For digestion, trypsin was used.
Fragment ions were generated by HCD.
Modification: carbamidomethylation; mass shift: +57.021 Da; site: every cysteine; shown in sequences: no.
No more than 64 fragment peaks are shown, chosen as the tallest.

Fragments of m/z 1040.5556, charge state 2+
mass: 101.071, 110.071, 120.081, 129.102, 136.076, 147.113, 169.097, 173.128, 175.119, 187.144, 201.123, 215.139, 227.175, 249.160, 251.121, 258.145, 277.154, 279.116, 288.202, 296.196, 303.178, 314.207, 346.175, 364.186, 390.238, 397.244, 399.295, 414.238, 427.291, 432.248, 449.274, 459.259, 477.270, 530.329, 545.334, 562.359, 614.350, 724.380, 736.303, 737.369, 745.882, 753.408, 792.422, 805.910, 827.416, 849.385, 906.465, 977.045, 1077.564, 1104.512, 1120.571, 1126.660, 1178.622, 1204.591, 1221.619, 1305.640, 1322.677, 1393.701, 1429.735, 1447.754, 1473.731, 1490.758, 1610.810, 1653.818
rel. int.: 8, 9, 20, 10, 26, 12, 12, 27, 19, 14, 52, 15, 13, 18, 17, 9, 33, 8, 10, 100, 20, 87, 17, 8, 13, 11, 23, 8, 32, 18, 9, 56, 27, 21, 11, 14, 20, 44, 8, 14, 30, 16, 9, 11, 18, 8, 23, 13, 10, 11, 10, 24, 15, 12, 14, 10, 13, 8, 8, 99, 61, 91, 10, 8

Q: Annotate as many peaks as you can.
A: 120.081 imm. F, 136.076 imm. Y, 169.097 int PA, 173.128 a2, 175.119 y1, 201.123 b2, 227.175 int IL, 249.160 int LY-CO, 277.154 int LY, 288.202 y2, 296.196 b3-H2O, 314.207 b3, 390.238 int ILY, 399.295 a4, 427.291 b4, 477.270 int SILY, 530.329 y4, 737.369 y13-NH3++, 745.882 y13++, 792.422 y6, 827.416 y14++, 906.465 y7, 1120.571 y9, 1204.591 y10-NH3, 1221.619 y10, 1305.640 y11-NH3, 1322.677 y11, 1393.701 y12, 1473.731 y13-NH3, 1490.758 y13, 1653.818 y14

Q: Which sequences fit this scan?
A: LSILYPATTGR[+0.9840]NFDEILR
How sure: fairly confident, 95%

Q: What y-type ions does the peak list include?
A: y1, y2, y4, y6, y7, y9, y10, y11, y12, y13 and y14.

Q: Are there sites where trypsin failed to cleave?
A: The peptide contains none.

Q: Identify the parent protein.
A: Peroxiredoxin-6 (PRDX6, P30041), residues 145 to 162.